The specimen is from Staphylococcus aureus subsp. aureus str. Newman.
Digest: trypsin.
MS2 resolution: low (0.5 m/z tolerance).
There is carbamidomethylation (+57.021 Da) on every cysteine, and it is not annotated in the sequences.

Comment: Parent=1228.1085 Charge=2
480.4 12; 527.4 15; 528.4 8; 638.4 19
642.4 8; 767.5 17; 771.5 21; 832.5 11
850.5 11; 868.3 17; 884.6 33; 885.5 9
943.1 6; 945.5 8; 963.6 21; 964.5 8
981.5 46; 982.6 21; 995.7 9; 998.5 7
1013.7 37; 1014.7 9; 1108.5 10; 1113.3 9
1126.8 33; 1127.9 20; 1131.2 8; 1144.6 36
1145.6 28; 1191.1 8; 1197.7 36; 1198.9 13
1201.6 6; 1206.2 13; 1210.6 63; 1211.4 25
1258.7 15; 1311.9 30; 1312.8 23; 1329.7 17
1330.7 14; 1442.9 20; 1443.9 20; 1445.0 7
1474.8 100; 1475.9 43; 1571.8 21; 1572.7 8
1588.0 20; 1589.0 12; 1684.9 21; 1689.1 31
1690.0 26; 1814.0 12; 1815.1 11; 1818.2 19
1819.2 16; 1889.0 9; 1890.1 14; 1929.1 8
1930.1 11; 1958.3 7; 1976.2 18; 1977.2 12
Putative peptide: GHIGDSAETLYNALELEDTLGTK[+8.0142]
Certainty: confident
Mods: a heavy SILAC label on K23
Share of listed intensity explained: 81%
Bonds covered: 15 of 22
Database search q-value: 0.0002
Protein match: Oligopeptidase F (NWMN_0870, A0A0H3KBV6)
Protein positions: 50-72
Observed mass: 2454.202 Da
Stretches of unproven order: G1-H2, I3-D5, T19-K23
Interpreted peaks:
* 480.4 = b5
* 527.4 = y5
* 638.4 = b7
* 642.4 = y6
* 767.5 = b8
* 771.5 = y7
* 850.5 = b9-H2O
* 884.6 = y8
* 885.5 = y8 13C
* 963.6 = b10-H2O
* 981.5 = b10
* 982.6 = b10 13C
* 995.7 = y9-H2O
* 1013.7 = y9
* 1014.7 = y9 13C
* 1126.8 = y10
* 1127.9 = y10 13C
* 1131.2 = y21^2
* 1144.6 = b11
* 1145.6 = b11 13C
* 1197.7 = y11
* 1198.9 = y11 13C
* 1258.7 = b12
* 1311.9 = y12
* 1312.8 = y12 13C
* 1329.7 = b13
* 1330.7 = b13 13C
* 1442.9 = b14
* 1443.9 = b14 13C
* 1474.8 = y13
* 1475.9 = y13 13C
* 1571.8 = b15
* 1572.7 = b15 13C
* 1588.0 = y14
* 1589.0 = y14 13C
* 1684.9 = b16
* 1689.1 = y15
* 1690.0 = y15 13C
* 1814.0 = b17
* 1815.1 = b17 13C
* 1818.2 = y16
* 1819.2 = y16 13C
* 1889.0 = y17
* 1929.1 = b18
* 1930.1 = b18 13C
* 1976.2 = y18
* 1977.2 = y18 13C